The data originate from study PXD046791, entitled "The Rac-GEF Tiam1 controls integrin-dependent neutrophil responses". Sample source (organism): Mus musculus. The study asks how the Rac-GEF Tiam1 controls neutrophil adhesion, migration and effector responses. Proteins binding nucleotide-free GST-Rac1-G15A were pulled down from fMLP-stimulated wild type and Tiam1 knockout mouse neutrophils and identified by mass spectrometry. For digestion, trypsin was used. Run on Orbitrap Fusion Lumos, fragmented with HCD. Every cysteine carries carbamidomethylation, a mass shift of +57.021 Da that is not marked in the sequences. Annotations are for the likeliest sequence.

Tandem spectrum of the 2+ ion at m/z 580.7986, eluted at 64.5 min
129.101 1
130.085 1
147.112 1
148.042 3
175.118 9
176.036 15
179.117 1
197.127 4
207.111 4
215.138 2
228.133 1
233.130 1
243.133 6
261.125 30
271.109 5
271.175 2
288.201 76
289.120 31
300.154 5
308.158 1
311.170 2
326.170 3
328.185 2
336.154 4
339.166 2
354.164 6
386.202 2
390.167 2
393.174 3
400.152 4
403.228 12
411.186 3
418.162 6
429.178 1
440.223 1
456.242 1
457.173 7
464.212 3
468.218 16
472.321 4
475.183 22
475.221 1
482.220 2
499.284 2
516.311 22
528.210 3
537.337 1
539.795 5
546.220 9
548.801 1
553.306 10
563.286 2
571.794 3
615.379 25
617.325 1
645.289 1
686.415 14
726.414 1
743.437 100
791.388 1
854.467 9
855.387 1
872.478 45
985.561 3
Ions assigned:
147.112  y1
615.379  y5
743.437  y6
872.478  y7
289.120  b2
418.162  b3
546.220  b4
129.101  y1-18
130.085  y1-17
726.414  y6-17
854.467  y7-18
271.109  b2-18
354.164  b3-64
400.152  b3-18
482.220  b4-64
528.210  b4-18
261.125  a2
390.167  a3
548.801  prec-64(2+)
571.794  prec-18(2+)
228.133  internal QV
Top candidate: (+27.99)-LM(+15.99)EQLQVQK
Certainty: 0.70
Alternatives: (+27.99)-LM(+15.99)EQLVQQK, probability 0.10
Neutral mass: 1159.583 Da